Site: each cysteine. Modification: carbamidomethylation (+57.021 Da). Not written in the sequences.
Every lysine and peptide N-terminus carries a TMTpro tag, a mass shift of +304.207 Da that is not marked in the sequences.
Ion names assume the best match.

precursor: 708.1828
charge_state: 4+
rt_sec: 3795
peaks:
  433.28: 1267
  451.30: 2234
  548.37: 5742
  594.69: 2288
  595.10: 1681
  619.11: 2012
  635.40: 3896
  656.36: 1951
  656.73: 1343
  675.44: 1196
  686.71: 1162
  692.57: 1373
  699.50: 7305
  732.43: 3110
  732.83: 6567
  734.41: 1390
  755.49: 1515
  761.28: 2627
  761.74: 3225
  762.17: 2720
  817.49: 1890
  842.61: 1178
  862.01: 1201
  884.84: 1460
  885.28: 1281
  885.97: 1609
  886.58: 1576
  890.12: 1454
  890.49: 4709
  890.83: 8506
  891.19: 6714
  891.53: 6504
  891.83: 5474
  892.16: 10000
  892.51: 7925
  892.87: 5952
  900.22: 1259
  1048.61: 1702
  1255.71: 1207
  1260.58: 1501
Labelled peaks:
451.30,y1 +K
548.37,y2 +P
635.40,y3 +S
734.41,y4 +V
862.01,y10 2+
619.11,b5 2+
675.44,b6 2+ +L
891.53,b7 2+ +K
595.10,b7 3+
656.73,b9 3+ +GQ
699.50,b10 3+ +E
732.83,b11 3+ +V
761.74,b12 3+ +S
433.28,y1-H2O or b2 2+
1048.61,y7 or b10 2+
Candidate peptides:
1. KQIEELKGQEVSPK	99%
Modifications: only the fixed ones; Elemental formula: C102[13C]28H221N23[15N]8O36; Precursor mass error: -3.4 ppm; Organism: Homo sapiens; Neutral mass: 2828.702 Da

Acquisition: Taxonomy: Homo sapiens. Recorded for this sample: material: cultured cells; mixed conditions: mesothelioma patient-derived cell lines 7T, 8T, 13T and healthy primary control cells. The digesting enzyme was trypsin. Note that the data were acquired on Orbitrap Fusion Lumos with CID fragmentation. Expect fragment mass errors of up to 0.5 m/z.